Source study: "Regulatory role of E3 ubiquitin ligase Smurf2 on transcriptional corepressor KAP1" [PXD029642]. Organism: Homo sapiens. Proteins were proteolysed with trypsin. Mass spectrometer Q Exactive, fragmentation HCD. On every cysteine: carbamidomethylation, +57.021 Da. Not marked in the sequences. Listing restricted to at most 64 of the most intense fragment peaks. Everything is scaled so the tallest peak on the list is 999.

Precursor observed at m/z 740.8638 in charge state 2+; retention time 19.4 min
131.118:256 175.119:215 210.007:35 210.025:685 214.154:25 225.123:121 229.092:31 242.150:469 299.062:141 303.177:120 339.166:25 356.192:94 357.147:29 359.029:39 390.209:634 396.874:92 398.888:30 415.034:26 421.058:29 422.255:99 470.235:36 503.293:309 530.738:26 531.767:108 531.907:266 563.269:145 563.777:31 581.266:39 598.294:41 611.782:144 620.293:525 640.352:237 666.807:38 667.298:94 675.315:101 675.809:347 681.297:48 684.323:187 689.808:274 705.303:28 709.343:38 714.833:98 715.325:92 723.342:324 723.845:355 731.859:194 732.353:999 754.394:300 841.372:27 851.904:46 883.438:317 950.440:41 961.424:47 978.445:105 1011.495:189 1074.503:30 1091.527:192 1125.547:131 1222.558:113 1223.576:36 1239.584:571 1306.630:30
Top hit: LQNNQENHLSQR (confident)
Monoisotopic mass: 1479.7179 Da
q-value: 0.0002
Source protein: Zinc finger protein 624 (ZNF624, Q9P2J8)
Measured neutral mass: 1479.713 Da
Ion assignments: y1 at 175.119 | a2 at 214.154 | b2-17 at 225.123 | int. NN at 229.092 | b2 at 242.150 | y2 at 303.177 | b3-17 at 339.166 | b3 at 356.192 | y3 at 390.209 | b4 at 470.235 | y4 at 503.293 | y9^2 at 563.269 | b5-17 at 581.266 | b5 at 598.294 | y10-17^2 at 611.782 | y10^2 at 620.293 | y5 at 640.352 | y11-18^2 at 675.315 | y11-17^2 at 675.809 | y11^2 at 684.323 | precursor-18^2 at 731.859 | precursor-17^2 at 732.353 | y6 at 754.394 | b7 at 841.372 | y7 at 883.438 | a8 at 950.440 | b8 at 978.445 | y8 at 1011.495 | b9-17 at 1074.503 | b9 at 1091.527 | y9 at 1125.547 | y10-17 at 1222.558 | y10 at 1239.584